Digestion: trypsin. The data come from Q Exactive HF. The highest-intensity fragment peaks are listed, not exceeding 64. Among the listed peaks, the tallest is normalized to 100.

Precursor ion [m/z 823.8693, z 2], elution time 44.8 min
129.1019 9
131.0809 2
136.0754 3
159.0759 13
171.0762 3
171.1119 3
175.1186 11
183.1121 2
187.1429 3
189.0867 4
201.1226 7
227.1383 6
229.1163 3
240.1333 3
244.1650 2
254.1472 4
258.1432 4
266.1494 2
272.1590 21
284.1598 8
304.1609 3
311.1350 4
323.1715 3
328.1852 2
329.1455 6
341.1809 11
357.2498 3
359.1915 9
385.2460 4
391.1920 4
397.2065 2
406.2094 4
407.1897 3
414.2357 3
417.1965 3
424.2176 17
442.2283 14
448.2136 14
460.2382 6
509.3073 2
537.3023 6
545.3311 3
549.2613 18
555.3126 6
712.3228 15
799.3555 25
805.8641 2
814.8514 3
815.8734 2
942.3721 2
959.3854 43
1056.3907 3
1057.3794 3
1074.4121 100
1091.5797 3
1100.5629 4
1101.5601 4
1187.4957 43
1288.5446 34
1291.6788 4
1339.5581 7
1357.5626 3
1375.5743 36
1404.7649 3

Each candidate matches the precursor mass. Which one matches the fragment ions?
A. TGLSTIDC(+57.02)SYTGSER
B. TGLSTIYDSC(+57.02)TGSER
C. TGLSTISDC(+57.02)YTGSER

A fits best.

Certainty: 0.99
Marked peaks: a2 = 131.0809, imm Y = 136.0754, b2 = 159.0759, internal ST-H2O = 171.0762, internal GL = 171.1119, y1 = 175.1186, internal LS-H2O = 183.1121, internal ST = 189.0867, internal LS = 201.1226, internal ID = 229.1163, internal GLS-H2O = 240.1333, a3 = 244.1650, b3-H2O = 254.1472, internal GLS = 258.1432, b3 = 272.1590, y2 = 304.1609, b4-H2O = 341.1809, b4 = 359.1915, y3 = 391.1920, internal STID = 417.1965, b5-H2O = 442.2283, y4 = 448.2136, b5 = 460.2382, y5 = 549.2613, b6-H2O = 555.3126, y6 = 712.3228, y7 = 799.3555, y8 = 959.3854, y9-NH3 = 1057.3794, y9 = 1074.4121, y10 = 1187.4957, y11 = 1288.5446, y12-H2O = 1357.5626, y12 = 1375.5743